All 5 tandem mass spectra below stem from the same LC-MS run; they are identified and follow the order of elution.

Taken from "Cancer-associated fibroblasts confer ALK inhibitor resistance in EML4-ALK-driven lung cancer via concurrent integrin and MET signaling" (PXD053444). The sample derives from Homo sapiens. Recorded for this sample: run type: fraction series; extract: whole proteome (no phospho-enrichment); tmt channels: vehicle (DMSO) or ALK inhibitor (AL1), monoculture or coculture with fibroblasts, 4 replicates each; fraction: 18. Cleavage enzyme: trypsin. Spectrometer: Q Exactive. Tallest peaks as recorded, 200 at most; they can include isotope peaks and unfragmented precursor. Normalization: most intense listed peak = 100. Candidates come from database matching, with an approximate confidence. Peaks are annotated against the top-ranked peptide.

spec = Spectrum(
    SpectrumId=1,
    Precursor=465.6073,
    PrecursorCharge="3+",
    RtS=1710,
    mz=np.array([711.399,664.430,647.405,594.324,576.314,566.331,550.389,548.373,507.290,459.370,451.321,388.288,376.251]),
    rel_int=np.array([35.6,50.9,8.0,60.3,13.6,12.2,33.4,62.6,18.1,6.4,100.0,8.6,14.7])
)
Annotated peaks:
- 376.251: b1
- 451.321: y1
- 507.290: b2
- 550.389: y2
- 566.331: a3
- 576.314: b3-H2O
- 594.324: b3
- 647.405: y3-NH3
- 664.430: y3
Proposed sequence: [+304.2071]-AMSHNVK[+304.2071]
Est. probability: 99%
Modified residues: a TMTpro tag on the N-terminus and a TMTpro tag on K7 | From protein: Ribonucleases P/MRP protein subunit POP1 (POP1, Q99575) | Stretches of unproven order: none

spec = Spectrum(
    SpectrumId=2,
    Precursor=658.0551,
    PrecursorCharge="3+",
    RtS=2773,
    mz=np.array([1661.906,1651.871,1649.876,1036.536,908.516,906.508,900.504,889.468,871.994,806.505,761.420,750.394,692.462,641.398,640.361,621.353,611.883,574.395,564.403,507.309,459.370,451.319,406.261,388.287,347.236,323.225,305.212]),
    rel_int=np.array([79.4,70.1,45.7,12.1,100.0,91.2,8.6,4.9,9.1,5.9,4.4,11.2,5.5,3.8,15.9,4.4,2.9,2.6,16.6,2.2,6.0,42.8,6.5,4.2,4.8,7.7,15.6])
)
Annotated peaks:
- 305.212: cleaved tag
- 406.261: b1
- 451.319: y1
- 507.309: b2
- 564.403: y2
- 611.883: y7 2+
- 621.353: b3
- 692.462: y3
- 750.394: b4
- 761.420: b10 2+
- 806.505: y4
- 889.468: b5-NH3
- 1036.536: b6-NH3
Proposed sequence: [+304.2071]-TTNERFLNQIK[+304.2071]
Est. probability: 99%
Modified residues: a TMTpro tag on the N-terminus and a TMTpro tag on K11 | From protein: Small ribosomal subunit protein mS29 (DAP3, P51398) | Stretches of unproven order: R5-L7

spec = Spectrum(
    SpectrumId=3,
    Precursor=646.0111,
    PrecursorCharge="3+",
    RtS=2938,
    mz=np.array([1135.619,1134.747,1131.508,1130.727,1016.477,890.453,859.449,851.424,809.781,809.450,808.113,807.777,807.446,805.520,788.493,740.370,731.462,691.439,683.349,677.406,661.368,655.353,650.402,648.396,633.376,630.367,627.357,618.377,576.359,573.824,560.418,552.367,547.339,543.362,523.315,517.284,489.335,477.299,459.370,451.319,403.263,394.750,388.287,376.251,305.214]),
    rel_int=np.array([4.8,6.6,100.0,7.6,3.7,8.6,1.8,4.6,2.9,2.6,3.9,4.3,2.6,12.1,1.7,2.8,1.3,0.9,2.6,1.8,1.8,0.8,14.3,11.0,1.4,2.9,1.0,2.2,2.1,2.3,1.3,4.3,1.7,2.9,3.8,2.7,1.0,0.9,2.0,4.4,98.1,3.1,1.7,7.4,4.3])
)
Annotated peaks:
- 305.214: cleaved tag
- 376.251: b1
- 394.750: y4-NH3 2+
- 403.263: y4 2+
- 451.319: y1
- 523.315: b2
- 552.367: y2
- 655.353: a3
- 683.349: b3
- 691.439: y3-NH3
- 740.370: b4
- 788.493: y4-NH3
- 805.520: y4
- 1016.477: b6
- 1131.508: b7
Proposed sequence: [+304.2071]-AFC[+57.0215]GFEDPRTK[+304.2071]
Est. probability: 99%
Modified residues: a TMTpro tag on the N-terminus, carbamidomethylation on C3 and a TMTpro tag on K11 | From protein: Plectin (PLEC, Q15149) | Stretches of unproven order: F5-E6, P8-R9

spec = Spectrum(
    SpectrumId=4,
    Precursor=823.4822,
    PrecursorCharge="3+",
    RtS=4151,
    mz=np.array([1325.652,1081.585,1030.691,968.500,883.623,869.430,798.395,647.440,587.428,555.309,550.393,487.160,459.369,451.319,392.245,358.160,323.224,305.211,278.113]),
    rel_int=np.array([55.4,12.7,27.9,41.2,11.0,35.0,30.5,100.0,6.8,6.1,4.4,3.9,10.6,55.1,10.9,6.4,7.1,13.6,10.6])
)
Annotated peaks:
- 358.160: int(LED)
- 392.245: b1
- 451.319: y1
- 555.309: b2
- 798.395: b4
- 869.430: b5
- 883.623: y2
- 968.500: b6
- 1030.691: y3
- 1081.585: b7
- 1325.652: b9
Proposed sequence: [+304.2071]-SYQDAVLEDIFK[+304.2071]K[+304.2071]
Est. probability: 99%
Modified residues: a TMTpro tag on the N-terminus, a TMTpro tag on K12 and a TMTpro tag on K13 | From protein: Peptidyl-prolyl cis-trans isomerase FKBP7 (FKBP7, Q9Y680) | Stretches of unproven order: Q3-D4, E8-D9

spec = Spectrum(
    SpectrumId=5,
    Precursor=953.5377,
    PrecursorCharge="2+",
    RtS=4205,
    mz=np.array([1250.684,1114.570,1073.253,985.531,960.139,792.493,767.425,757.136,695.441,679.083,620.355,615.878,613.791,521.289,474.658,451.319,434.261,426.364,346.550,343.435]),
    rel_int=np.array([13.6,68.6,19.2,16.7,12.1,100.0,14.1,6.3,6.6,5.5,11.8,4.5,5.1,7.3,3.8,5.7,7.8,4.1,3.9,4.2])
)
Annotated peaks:
- 434.261: b1
- 451.319: y1
- 521.289: b2
- 620.355: b3
- 695.441: y3
- 767.425: b4
- 792.493: y4
- 985.531: b6
- 1114.570: b7
Proposed sequence: [+304.2071]-ESVFFAEPPFK[+304.2071]
Est. probability: 99%
Modified residues: a TMTpro tag on the N-terminus and a TMTpro tag on K11 | From protein: Ankycorbin (RAI14, Q9P0K7) | Stretches of unproven order: F5-A6, P9-F10